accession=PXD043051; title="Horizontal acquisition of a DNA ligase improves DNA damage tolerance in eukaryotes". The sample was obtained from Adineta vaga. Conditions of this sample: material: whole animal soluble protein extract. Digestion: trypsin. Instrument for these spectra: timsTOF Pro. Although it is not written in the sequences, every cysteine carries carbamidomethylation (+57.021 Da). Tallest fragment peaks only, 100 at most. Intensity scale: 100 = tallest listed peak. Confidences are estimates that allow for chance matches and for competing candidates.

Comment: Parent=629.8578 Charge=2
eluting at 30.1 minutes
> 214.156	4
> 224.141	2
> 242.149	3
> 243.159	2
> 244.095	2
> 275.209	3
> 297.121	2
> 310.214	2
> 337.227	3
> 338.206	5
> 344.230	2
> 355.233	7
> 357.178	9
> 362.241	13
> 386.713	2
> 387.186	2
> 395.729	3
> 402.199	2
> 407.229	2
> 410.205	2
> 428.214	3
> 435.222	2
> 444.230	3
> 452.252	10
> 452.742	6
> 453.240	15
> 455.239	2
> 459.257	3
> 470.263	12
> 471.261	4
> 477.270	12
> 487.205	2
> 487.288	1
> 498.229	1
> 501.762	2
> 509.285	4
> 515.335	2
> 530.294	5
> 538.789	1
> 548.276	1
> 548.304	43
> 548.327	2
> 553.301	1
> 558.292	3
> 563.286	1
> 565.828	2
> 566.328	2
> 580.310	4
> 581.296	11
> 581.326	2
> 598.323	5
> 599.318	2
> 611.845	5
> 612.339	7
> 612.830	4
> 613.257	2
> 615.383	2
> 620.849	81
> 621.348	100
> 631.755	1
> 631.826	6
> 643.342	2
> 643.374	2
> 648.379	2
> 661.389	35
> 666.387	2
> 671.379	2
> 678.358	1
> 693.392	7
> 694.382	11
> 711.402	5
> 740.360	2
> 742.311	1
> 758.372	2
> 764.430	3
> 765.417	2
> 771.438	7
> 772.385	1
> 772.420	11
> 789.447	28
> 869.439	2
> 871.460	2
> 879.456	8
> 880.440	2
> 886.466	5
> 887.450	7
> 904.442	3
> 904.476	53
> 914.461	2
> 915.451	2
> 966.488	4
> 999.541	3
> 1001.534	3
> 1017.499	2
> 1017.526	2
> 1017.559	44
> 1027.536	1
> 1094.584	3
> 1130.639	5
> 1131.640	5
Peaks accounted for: 275.21 y2; 362.24 y3; 477.27 y4; 548.30 y5; 661.39 y6; 789.45 y7; 904.48 y8; 452.74 y8(2+); 1017.56 y9; 509.29 y9(2+); 1130.64 y10; 565.83 y10(2+); 242.15 b2; 355.23 b3; 470.26 b4; 598.32 b5; 711.40 b6; 344.23 y3-H2O; 459.26 y4-H2O; 530.29 y5-H2O; 643.37 y6-H2O; 771.44 y7-H2O; 772.42 y7-NH3; 386.71 y7-NH3(2+); 886.47 y8-H2O; 887.45 y8-NH3; 444.23 y8-NH3(2+); 999.54 y9-H2O; 224.14 b2-H2O; 337.23 b3-H2O; 338.21 b3-NH3; 452.25 b4-H2O; 453.24 b4-NH3; 580.31 b5-H2O; 581.30 b5-NH3; 693.39 b6-H2O; 694.38 b6-NH3; 764.43 b7-H2O; 765.42 b7-NH3; 879.46 b8-H2O; 880.44 b8-NH3; 966.49 b9-H2O; 1094.58 b10-H2O; 214.16 a2; 620.85 precursor-H2O(2+); 621.35 precursor-NH3(2+); 244.10 int. DQ; 357.18 int. IDQ; 387.19 int. IADS; 402.20 int. ADSK; 428.21 int. DQIA; 566.33 y10(2+) isotope; 1131.64 y10 isotope
Call: QLIDQIADSKK 99%
Mods: none; Elemental formula: C54H95N15O19; Calculated monoisotopic mass: 1257.6929 Da; Explained intensity: 86%; Backbone bonds with an ion: 9 of 10; Precursor neutral mass: 1257.701 Da; Order not fixed by the main ion series: none